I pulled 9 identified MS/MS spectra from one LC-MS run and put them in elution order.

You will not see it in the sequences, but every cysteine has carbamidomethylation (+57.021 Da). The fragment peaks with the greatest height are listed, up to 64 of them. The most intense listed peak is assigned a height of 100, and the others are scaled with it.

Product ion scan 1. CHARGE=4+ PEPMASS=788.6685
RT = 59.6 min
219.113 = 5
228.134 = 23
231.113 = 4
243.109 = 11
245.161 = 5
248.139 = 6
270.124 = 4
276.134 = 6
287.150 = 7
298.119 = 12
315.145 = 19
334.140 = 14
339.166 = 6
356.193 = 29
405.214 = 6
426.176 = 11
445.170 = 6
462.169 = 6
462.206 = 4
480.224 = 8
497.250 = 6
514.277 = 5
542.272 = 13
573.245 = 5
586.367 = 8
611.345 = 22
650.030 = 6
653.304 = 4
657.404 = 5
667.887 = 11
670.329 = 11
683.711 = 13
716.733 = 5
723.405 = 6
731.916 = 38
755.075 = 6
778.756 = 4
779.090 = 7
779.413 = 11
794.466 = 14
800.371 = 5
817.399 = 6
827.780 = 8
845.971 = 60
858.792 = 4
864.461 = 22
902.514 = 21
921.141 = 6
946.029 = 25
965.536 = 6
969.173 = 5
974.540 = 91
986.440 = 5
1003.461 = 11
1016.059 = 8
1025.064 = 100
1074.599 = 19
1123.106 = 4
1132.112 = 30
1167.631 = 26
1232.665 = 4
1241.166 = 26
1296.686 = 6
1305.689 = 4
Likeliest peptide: LNQWQFADVTGSLIDQLGVRDHAAGVALR selected as M+1, probability 99%
Order not fixed by the main ion series: L1-N2, I14-D15, G18-D21, A24-R29
Annotated peaks: 219.11 [internal-FA]; 228.13 [b2]; 243.11 [internal-NQ]; 248.14 [internal-QF-CO]; 276.13 [internal-QF]; 287.15 [internal-QW-CO]; 315.15 [internal-QW]; 334.14 [internal-FAD]; 339.17 [b3-NH3]; 356.19 [b3]; 514.28 [a4]; 542.27 [b4]; 586.37 [y6]; 611.35 [y12++]; 650.03 [y19+++]; 653.30 [b5-NH3]; 657.40 [y7]; 667.89 [y13++]; 670.33 [b5]; 683.71 [y20+++]; 716.73 [y21+++]; 723.41 [y14-NH3++]; 731.92 [y14++]; 755.08 [y22+++]; 778.76 [y23+++]; 779.09 [y23+++ isotope]; 794.47 [y8]; 800.37 [b6-NH3]; 817.40 [b6]; 827.78 [y24+++]; 845.97 [y16++]; 902.51 [y17++]; 946.03 [y18++]; 965.54 [y19-H2O++]; 974.54 [y19++]; 986.44 [b8-NH3]; 1003.46 [b8]; 1016.06 [y20-H2O++]; 1025.06 [y20++]; 1074.60 [y21++]; 1123.11 [y22-H2O++]; 1132.11 [y22++]; 1167.63 [y23++]; 1241.17 [y24++]; 1296.69 [y25-NH3++]

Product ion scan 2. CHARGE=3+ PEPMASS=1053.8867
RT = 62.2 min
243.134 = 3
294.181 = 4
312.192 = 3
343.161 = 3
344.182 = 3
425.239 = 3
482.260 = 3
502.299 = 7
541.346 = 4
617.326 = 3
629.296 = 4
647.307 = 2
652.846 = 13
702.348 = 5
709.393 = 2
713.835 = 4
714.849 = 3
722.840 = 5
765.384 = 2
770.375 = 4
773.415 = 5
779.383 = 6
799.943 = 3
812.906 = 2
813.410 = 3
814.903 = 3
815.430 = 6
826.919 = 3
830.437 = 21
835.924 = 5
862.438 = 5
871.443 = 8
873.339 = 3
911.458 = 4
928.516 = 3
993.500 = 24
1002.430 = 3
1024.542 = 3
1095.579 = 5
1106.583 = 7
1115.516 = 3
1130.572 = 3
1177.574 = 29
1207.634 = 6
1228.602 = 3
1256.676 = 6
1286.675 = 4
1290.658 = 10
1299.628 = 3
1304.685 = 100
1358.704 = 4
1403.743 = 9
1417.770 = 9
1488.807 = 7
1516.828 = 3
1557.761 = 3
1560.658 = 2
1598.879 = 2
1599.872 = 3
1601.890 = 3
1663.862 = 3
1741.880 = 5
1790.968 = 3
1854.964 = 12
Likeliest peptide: ELTVGM(+15.99)PQTERDALLALPTLYGGVDVIDR selected as M+1, probability 99%
Order not fixed by the main ion series: E1-L2, G5-M6, P7-A13, G23-V24, V26-R29
Annotated peaks: 243.13 [b2]; 294.18 [internal-LPT-H2O]; 312.19 [internal-LPT]; 344.18 [b3]; 425.24 [b4-H2O]; 482.26 [b5-H2O]; 502.30 [y4]; 617.33 [y5]; 629.30 [b6-H2O]; 647.31 [b6]; 652.85 [y12++]; 709.39 [y13++]; 713.84 [b13-H2O++]; 722.84 [b13++]; 770.38 [b14-H2O++]; 773.42 [y7]; 779.38 [b14++]; 813.41 [y8-NH3]; 826.92 [b15-H2O++]; 830.44 [y8]; 835.92 [b15++]; 862.44 [b16-H2O++]; 871.44 [b16++]; 993.50 [y9]; 1106.58 [y10]; 1207.63 [y11]; 1256.68 [y23++]; 1286.68 [y12-H2O]; 1304.69 [y12]; 1358.70 [y25++]; 1417.77 [y13]; 1488.81 [y14]; 1557.76 [b14]; 1601.89 [y15]; 1741.88 [b16]; 1790.97 [b17-CH4SO]; 1854.96 [b17]

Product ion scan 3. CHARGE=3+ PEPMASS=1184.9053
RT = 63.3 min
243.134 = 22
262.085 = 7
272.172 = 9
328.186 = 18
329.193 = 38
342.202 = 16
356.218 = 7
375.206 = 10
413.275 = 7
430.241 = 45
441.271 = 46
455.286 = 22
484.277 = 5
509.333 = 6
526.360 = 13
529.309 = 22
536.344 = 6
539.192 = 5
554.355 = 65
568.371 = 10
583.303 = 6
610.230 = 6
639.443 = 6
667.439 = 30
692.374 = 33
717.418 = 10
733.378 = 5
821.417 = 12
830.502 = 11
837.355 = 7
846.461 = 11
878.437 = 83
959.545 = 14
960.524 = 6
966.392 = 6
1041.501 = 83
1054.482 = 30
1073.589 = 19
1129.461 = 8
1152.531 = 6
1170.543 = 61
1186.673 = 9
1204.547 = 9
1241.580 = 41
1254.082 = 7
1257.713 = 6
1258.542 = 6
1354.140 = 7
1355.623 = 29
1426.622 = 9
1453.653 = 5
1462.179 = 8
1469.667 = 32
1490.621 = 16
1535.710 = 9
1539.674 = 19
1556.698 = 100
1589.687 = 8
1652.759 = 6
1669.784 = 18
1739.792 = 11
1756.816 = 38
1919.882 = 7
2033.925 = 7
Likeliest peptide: LIVDLIYEGGIANM(+15.99)NYSISNNAEYGEYVTGPR selected as M+1, probability 98%
Order not fixed by the main ion series: L1-D4, N13-M14, P31-R32
Annotated peaks: 262.09 [internal-NM(+15.99)]; 272.17 [y2]; 328.19 [internal-IVD]; 329.19 [y3]; 342.20 [internal-DLI]; 413.28 [a4]; 430.24 [y4]; 441.27 [b4]; 526.36 [a5]; 529.31 [y5]; 536.34 [b5-H2O]; 539.19 [internal-NM(+15.99)NY]; 554.36 [b5]; 639.44 [a6]; 667.44 [b6]; 692.37 [y6]; 821.42 [y7]; 830.50 [b7]; 878.44 [y8]; 959.55 [b8]; 1041.50 [y9]; 1073.59 [b10]; 1152.53 [y10-H2O]; 1170.54 [y10]; 1186.67 [b11]; 1241.58 [y11]; 1257.71 [b12]; 1355.62 [y12]; 1469.67 [y13]; 1539.67 [y14-NH3]; 1556.70 [y14]; 1652.76 [y15-NH3]; 1669.78 [y15]; 1739.79 [y16-NH3]; 1756.82 [y16]; 1919.88 [y17]; 2033.93 [y18]

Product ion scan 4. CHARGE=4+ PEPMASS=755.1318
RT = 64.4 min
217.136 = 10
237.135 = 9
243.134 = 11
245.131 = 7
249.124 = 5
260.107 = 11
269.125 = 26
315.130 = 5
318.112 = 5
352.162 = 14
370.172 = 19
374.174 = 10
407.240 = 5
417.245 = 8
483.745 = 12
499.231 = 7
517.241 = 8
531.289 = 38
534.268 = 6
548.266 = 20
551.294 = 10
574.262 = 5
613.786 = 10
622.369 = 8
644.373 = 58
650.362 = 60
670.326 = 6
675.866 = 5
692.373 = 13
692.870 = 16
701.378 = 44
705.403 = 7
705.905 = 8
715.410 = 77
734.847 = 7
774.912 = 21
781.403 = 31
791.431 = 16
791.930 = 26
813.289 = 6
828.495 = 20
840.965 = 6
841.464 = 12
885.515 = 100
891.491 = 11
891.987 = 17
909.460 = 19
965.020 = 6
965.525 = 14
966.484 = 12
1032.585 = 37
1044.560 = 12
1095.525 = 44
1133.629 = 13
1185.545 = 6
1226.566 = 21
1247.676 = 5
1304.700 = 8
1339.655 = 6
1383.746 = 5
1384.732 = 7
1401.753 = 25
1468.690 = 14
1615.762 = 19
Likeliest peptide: VHGLSGVMQGEMLEFPGNTFGLALNLER selected as M+1, probability 99%
Order not fixed by the main ion series: V1-H2, G3-L4, S5-G6, L26-R28
Annotated peaks: 217.14 [internal-ML-CO]; 237.14 [b2]; 243.13 [internal-LE]; 245.13 [internal-ML]; 249.12 [internal-TF]; 260.11 [internal-MQ]; 269.13 [internal-PGN]; 315.13 [internal-QGE]; 318.11 [internal-GEM]; 370.17 [internal-PGNT]; 374.17 [internal-EML]; 407.24 [b4]; 417.25 [y3]; 483.75 [b10++]; 517.24 [internal-PGNTF]; 531.29 [y4]; 548.27 [b11++]; 551.29 [b6]; 574.26 [internal-PGNTFG]; 613.79 [b12++]; 622.37 [a7]; 644.37 [y5]; 650.36 [b7]; 670.33 [b13++]; 692.37 [y13-H2O++]; 692.87 [y13-NH3++]; 701.38 [y13++]; 715.41 [y6]; 734.85 [b14++]; 774.91 [y14++]; 781.40 [b8]; 828.50 [y7]; 885.52 [y8]; 909.46 [b9]; 966.48 [b10]; 1032.59 [y9]; 1095.53 [b11]; 1133.63 [y10]; 1226.57 [b12]; 1247.68 [y11]; 1304.70 [y12]; 1339.66 [b13]; 1383.75 [y13-H2O]; 1384.73 [y13-NH3]; 1401.75 [y13]; 1468.69 [b14]; 1615.76 [b15]

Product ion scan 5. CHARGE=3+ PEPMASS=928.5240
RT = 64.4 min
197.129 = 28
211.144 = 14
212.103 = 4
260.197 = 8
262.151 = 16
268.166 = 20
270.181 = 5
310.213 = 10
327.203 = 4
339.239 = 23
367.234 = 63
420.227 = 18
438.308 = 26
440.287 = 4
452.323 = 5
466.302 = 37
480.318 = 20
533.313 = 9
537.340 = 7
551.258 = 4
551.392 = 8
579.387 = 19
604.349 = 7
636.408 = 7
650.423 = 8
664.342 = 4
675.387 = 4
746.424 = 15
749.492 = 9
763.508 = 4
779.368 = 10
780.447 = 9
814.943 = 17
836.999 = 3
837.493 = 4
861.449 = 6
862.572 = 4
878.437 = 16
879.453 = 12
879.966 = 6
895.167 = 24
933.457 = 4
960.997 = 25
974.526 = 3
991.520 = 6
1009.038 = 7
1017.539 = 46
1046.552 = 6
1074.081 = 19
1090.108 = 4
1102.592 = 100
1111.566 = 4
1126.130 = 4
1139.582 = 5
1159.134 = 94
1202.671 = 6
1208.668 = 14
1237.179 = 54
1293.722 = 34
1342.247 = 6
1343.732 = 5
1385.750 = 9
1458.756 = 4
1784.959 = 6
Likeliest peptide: VPLGVIGIIYESRPNVTIDAAALCLK selected as M+1, probability 99%
Order not fixed by the main ion series: Y10-E11, S12-R13, P14-T17, L25-K26
Annotated peaks: 197.13 [b2]; 211.14 [internal-PL]; 212.10 [internal-PN]; 260.20 [y2]; 268.17 [internal-PLG]; 270.18 [internal-LGV]; 310.21 [b3]; 327.20 [internal-GVIG]; 339.24 [a4]; 367.23 [b4]; 420.23 [y3]; 438.31 [a5]; 466.30 [b5]; 480.32 [internal-PLGVI]; 533.31 [y4]; 537.34 [internal-PLGVIG]; 551.39 [a6]; 579.39 [b6]; 604.35 [y5]; 636.41 [b7]; 675.39 [y6]; 746.42 [y7]; 749.49 [b8]; 814.94 [y15++]; 861.45 [y8]; 862.57 [b9]; 895.17 [y25+++]; 961.00 [y17++]; 974.53 [y9]; 1017.54 [y18++]; 1074.08 [y19++]; 1090.11 [b21++]; 1102.59 [y20++]; 1159.13 [y21++]; 1208.67 [y22++]; 1237.18 [y23++]; 1293.72 [y24++]; 1342.25 [y25++]; 1385.75 [y13]

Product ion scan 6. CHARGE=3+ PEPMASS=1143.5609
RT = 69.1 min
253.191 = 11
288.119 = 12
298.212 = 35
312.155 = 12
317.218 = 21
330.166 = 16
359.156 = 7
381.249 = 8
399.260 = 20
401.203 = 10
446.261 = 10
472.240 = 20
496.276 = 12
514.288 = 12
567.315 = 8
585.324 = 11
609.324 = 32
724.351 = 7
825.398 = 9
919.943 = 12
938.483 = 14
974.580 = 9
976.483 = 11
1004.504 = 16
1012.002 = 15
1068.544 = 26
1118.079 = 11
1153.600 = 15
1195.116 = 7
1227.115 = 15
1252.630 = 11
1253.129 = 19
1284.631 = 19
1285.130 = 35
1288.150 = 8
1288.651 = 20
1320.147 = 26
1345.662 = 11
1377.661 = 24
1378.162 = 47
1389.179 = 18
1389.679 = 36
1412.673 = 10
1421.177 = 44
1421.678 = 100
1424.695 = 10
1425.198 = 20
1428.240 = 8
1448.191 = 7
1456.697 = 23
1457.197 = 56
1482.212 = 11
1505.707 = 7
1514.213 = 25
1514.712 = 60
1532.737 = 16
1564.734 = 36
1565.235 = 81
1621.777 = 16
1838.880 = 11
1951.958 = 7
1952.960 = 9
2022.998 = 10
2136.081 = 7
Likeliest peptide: ALITDASDADM(+15.99)AVLALAENVSREDLTDYEIGK selected as M+3, probability 99%
Order not fixed by the main ion series: A1-I3, A17-D24, I30-K32
Annotated peaks: 288.12 [internal-TDA]; 298.21 [b3]; 312.16 [internal-ITD-H2O]; 317.22 [y3]; 330.17 [internal-ITD]; 381.25 [b4-H2O]; 399.26 [b4]; 401.20 [internal-ITDA]; 446.26 [y4]; 496.28 [b5-H2O]; 514.29 [b5]; 567.32 [b6-H2O]; 585.32 [b6]; 609.32 [y5]; 724.35 [y6]; 825.40 [y7]; 919.94 [y16++]; 938.48 [y8]; 976.48 [y17++]; 1012.00 [y18++]; 1068.54 [y19++]; 1118.08 [y20++]; 1153.60 [y21++]; 1195.12 [y22-CH4SO++]; 1227.12 [y22++]; 1252.63 [y23-CH4SO++]; 1253.13 [y23-CH4SO++ isotope]; 1284.63 [y23++]; 1285.13 [y23++ isotope]; 1288.15 [y24-CH4SO++]; 1288.65 [y24-CH4SO++ isotope]; 1320.15 [y24++]; 1345.66 [y25-CH4SO++]; 1377.66 [y25++]; 1378.16 [y25++ isotope]; 1389.18 [y26-CH4SO++]; 1389.68 [y26-CH4SO++ isotope]; 1412.67 [y26-NH3++]; 1421.18 [y26++]; 1421.68 [y26++ isotope]; 1424.70 [y27-CH4SO++]; 1425.20 [y27-CH4SO++ isotope]; 1448.19 [y27-NH3++]; 1456.70 [y27++]; 1457.20 [y27++ isotope]; 1482.21 [y28-CH4SO++]; 1505.71 [y28-NH3++]; 1514.21 [y28++]; 1514.71 [y28++ isotope]; 1532.74 [y29-CH4SO++]; 1564.73 [y29++]; 1565.24 [y29++ isotope]; 1621.78 [y14-NH3]; 1838.88 [y16]; 1951.96 [y17]; 1952.96 [y17 isotope]; 2023.00 [y18]; 2136.08 [y19]

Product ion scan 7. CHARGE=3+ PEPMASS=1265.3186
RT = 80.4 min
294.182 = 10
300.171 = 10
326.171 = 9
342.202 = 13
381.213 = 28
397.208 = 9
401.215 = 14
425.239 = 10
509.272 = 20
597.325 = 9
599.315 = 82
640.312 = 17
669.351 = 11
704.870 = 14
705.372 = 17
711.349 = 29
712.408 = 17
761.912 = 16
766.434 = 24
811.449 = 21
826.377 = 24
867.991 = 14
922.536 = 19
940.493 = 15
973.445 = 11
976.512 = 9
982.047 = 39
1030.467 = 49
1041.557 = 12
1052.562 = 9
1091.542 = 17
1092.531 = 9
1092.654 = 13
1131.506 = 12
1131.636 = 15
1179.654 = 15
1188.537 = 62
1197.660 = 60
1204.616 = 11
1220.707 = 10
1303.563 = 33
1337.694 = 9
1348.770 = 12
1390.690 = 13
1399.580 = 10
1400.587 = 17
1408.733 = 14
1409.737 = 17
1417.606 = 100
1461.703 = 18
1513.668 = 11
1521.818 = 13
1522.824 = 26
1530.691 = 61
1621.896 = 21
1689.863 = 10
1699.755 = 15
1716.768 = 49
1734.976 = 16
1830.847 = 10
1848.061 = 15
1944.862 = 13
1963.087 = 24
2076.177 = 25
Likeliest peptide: EALTSLQQGLRPDIVLLDIWLNDGTGFDAMQSFK selected as M+2, probability 99%
Order not fixed by the main ion series: E1-L10, P12-D13, F33-K34
Annotated peaks: 294.18 [y2]; 300.17 [internal-IW]; 326.17 [internal-PDI]; 342.20 [internal-LLD]; 381.21 [y3]; 397.21 [b4-H2O]; 425.24 [internal-PDIV]; 509.27 [y4]; 597.33 [b6-H2O]; 640.31 [y5]; 705.37 [b13++]; 711.35 [y6]; 761.91 [b14++]; 811.45 [b15++]; 826.38 [y7]; 867.99 [b16++]; 973.45 [y8]; 982.05 [b18++]; 1030.47 [y9]; 1041.56 [b10]; 1131.51 [y10]; 1131.64 [b20++]; 1179.65 [b11-H2O]; 1188.54 [y11]; 1197.66 [b11]; 1303.56 [y12]; 1400.59 [y13-NH3]; 1409.74 [b13]; 1417.61 [y13]; 1513.67 [y14-NH3]; 1522.82 [b14]; 1530.69 [y14]; 1621.90 [b15]; 1699.76 [y15-NH3]; 1716.77 [y15]; 1734.98 [b16]; 1848.06 [b17]; 1963.09 [b18]; 2076.18 [b19]

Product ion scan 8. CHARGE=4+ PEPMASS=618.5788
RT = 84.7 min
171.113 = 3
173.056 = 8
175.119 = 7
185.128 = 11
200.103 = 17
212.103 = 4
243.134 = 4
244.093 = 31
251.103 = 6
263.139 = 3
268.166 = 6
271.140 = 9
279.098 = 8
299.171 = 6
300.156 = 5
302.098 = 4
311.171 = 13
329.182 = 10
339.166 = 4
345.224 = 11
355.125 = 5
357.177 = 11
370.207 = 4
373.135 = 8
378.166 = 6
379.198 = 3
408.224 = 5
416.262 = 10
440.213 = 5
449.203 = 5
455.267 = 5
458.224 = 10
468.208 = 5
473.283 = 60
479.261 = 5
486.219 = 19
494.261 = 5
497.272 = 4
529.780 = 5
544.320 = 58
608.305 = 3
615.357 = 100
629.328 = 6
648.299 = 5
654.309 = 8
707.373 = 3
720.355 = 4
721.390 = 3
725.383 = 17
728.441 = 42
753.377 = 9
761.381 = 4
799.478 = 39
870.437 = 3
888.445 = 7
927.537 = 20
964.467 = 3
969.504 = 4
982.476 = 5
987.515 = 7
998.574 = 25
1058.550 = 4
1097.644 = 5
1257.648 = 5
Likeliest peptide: GDALEPAVGTALDYVAQAIAAGAGLR selected as M+1, probability 99%
Order not fixed by the main ion series: G1-D2, P6-A7, G9-A11, L12-Y14, G24-L25
Annotated peaks: 171.11 [internal-AV]; 173.06 [b2]; 175.12 [y1]; 185.13 [internal-AL]; 200.10 [internal-AQ]; 243.13 [internal-LE]; 244.09 [b3]; 251.10 [internal-DY-CO]; 263.14 [internal-YV]; 268.17 [internal-PAV]; 271.14 [internal-AQA]; 279.10 [internal-DY]; 299.17 [internal-VAQ]; 300.16 [internal-DAL]; 329.18 [a4]; 339.17 [b4-H2O]; 345.22 [y3]; 357.18 [b4]; 370.21 [internal-VAQA]; 378.17 [internal-DYV]; 416.26 [y4]; 449.20 [internal-DYVA]; 458.22 [a5]; 468.21 [b5-H2O]; 473.28 [y5]; 486.22 [b5]; 497.27 [internal-PAVGTA]; 544.32 [y6]; 615.36 [y7]; 654.31 [b7]; 725.38 [a8]; 728.44 [y8]; 753.38 [b8]; 799.48 [y9]; 927.54 [y10]; 964.47 [b11-H2O]; 982.48 [b11]; 998.57 [y11]; 1097.64 [y12]

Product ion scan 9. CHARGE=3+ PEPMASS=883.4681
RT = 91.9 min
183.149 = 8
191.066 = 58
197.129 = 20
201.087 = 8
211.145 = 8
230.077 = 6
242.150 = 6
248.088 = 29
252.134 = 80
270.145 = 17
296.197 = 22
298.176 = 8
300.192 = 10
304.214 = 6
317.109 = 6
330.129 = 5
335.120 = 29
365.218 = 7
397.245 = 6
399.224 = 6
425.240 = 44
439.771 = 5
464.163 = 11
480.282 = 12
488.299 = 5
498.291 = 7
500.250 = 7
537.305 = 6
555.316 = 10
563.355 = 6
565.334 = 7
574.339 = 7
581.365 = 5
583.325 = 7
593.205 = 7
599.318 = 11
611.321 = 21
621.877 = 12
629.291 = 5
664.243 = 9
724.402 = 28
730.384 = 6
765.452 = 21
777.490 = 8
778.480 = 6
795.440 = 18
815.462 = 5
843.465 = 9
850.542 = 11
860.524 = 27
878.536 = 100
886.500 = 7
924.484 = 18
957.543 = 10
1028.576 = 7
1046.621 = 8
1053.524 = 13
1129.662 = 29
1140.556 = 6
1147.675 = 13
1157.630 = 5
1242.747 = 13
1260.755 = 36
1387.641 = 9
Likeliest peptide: TPVTVGPLLPATIPVVEWLAEESGN(+0.98)G selected as M+1, probability 90%
Order not fixed by the main ion series: T1-V3, P7-L8, P10-A11, P14-L19, N25-G26
Annotated peaks: 183.15 [internal-PL-CO]; 191.07 [y2]; 197.13 [internal-PV]; 201.09 [internal-AE]; 211.15 [internal-PL]; 230.08 [y3-H2O]; 248.09 [y3]; 252.13 [internal-PAT-H2O]; 270.15 [internal-PAT]; 296.20 [internal-PVV]; 298.18 [b3]; 300.19 [internal-VTV]; 317.11 [y4-H2O]; 330.13 [internal-AEE]; 335.12 [y4]; 397.25 [internal-PVTV]; 399.22 [b4]; 425.24 [internal-PVVE]; 464.16 [y5]; 480.28 [b5-H2O]; 498.29 [b5]; 500.25 [internal-EWLA]; 537.31 [b6-H2O]; 555.32 [b6]; 593.21 [y6]; 611.32 [internal-PVVEW]; 664.24 [y7]; 724.40 [internal-PVVEWL]; 765.45 [b8]; 850.54 [a9]; 860.52 [b9-H2O]; 878.54 [b9]; 1046.62 [b11]; 1129.66 [b12-H2O]; 1147.68 [b12]; 1242.75 [b13-H2O]; 1260.76 [b13]; 1387.64 [y13]

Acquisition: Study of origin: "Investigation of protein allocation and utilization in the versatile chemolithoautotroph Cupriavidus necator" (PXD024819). Taxon: Cupriavidus necator H16. Sample details: strain: H16 (DSM 428); genome: GCA_000009285.2; material: whole cells; setting: chemostat steady state; medium: minimal medium, ammonium limitation (fructose carbon source); dilution rate: 0.25 per hour. Peptides were generated by digestion with trypsin. MS2 spectra: HCD, acquired on Q Exactive HF.